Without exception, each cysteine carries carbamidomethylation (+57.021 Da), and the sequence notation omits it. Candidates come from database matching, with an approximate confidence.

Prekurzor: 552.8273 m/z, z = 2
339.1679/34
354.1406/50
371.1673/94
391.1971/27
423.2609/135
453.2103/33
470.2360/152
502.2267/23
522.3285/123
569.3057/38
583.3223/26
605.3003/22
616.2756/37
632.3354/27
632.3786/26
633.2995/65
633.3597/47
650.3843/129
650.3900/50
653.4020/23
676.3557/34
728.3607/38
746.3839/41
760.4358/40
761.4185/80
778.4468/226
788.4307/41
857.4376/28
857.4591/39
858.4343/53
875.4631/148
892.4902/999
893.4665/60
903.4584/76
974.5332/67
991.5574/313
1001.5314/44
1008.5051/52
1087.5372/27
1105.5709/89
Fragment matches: 892.4902 -> y7+ | 991.5574 -> y8+ | 778.4468 -> y6+ | 470.2360 -> internal VNQQ | 875.4631 -> y7-NH3+ | 423.2609 -> y3+ | 522.3285 -> y4+ | 371.1673 -> internal NQQ | 761.4185 -> y6-NH3+ | 974.5332 -> y8-NH3+ | 650.3900 -> y5+ | 633.3597 -> y5-NH3+ | 391.1971 -> internal QVY | 583.3223 -> b5+
Putative peptide: IVNQQVYLK - 99%
Modifications: none; Calculated mass: 1103.6339 Da; Intensity explained: 68%; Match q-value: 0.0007; Protein's organism: Chryseobacterium nematophagum; Specificity: one end was not made by the enzyme; Residues whose order the peaks leave open: Y7-K9

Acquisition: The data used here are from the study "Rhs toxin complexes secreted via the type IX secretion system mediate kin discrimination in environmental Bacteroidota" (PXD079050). The biological material was derived from Chryseobacterium nematophagum. Overnight culture supernatants were filtered and proteins precipitated with TCA, then digested with trypsin by FASP. Peptides were run by nanoLC on a C18 Aurora column coupled to a timsTOF HT in DDA-PASEF mode. Experimental condition: material: culture supernatant (secreted proteins); genotype: wild type; time: overnight culture; extract: TCA precipitation. Cleavage enzyme: trypsin. Acquisition instrument: timsTOF HT.